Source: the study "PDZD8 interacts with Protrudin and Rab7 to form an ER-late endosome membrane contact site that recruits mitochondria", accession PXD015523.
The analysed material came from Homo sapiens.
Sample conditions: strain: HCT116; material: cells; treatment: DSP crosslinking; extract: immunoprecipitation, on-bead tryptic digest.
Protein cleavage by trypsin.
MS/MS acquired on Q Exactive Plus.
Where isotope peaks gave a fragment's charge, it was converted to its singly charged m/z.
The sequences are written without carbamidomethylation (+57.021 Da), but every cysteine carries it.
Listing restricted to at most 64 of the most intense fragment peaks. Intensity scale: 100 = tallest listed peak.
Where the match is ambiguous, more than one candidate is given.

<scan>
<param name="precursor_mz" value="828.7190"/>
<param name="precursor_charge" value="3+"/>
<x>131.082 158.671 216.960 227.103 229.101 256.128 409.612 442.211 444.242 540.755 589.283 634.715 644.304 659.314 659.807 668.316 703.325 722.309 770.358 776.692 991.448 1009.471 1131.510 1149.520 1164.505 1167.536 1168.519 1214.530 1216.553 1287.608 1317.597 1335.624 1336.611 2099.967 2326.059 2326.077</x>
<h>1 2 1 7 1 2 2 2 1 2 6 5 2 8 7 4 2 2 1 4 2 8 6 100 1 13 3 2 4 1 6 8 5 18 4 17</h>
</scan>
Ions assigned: a2 = 131.082 | internal PE = 227.103 | b3 = 256.128 | b10^2 = 540.755 | y13^2 = 659.314 | b13-NH3^2 = 659.807 | b13^2 = 668.316 | y6 = 722.309 | b9-H2O = 991.448 | b9 = 1009.471 | y11-H2O = 1131.510 | y11 = 1149.520 | b11 = 1167.536 | y13 = 1317.597 | b13 = 1335.624 | y20 = 2099.967 | y22 = 2326.077
ID: ASPEPQRENASPAPGTTAEEAMSR 90%
PTMs: none
Elemental formula: C100H162N32O40S
Theoretical neutral mass: 2483.1347 Da
Matched intensity: 81%
Bond coverage: 8 of 23
Protein match: Large proline-rich protein BAG6 (BAG6, P46379)
Taxon: Homo sapiens
Observed mass: 2483.135 Da
Residues whose order the peaks leave open: A1-S2, P5-N9, P12-A13, P14-A18, E19-R24